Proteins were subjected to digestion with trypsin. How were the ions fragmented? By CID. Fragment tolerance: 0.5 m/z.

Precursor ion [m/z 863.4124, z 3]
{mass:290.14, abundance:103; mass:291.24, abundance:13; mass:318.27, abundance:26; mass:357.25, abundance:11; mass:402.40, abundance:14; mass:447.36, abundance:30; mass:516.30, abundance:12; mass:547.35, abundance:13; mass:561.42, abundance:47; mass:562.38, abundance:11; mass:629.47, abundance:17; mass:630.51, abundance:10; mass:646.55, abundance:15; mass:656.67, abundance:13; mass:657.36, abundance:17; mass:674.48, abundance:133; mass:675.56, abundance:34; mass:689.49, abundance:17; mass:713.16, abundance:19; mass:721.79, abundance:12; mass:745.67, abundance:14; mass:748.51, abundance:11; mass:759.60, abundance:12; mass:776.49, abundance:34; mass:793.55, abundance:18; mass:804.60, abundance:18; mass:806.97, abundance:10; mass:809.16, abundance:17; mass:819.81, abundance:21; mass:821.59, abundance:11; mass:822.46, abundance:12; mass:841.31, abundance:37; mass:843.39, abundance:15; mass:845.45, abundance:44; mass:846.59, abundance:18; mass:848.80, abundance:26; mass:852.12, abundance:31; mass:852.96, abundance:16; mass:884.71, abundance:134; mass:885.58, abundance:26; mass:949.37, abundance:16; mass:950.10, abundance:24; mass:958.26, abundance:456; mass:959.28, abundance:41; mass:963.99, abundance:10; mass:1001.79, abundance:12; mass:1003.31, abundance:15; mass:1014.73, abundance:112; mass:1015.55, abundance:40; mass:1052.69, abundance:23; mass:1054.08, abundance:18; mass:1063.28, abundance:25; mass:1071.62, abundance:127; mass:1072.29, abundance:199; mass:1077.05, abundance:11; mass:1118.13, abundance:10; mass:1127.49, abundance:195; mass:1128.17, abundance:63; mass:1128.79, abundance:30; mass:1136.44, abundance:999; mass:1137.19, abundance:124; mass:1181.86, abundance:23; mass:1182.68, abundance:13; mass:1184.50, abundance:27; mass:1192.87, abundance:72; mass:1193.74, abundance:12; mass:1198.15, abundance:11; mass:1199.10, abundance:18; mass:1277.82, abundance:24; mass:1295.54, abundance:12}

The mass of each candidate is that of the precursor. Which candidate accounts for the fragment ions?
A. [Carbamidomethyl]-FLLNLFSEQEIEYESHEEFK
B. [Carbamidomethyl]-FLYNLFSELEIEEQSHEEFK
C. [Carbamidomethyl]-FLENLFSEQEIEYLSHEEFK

Answer C: [Carbamidomethyl]-FLENLFSEQEIEYLSHEEFK. Count the b and y ions that match: 6 for A, 9 for B and 16 for C.

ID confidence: fairly high, 85%
Peak identities: 1052.69 y8, 884.71 y14++, 958.26 y15++, 1014.73 y16++, 1071.62 y17++, 1136.44 y18++, 1192.87 y19++, 318.27 b2, 447.36 b3, 561.42 b4, 674.48 b5, 1127.49 y18-H2O++ or y18-NH3++, 562.38 b4 13C, 675.56 b5 13C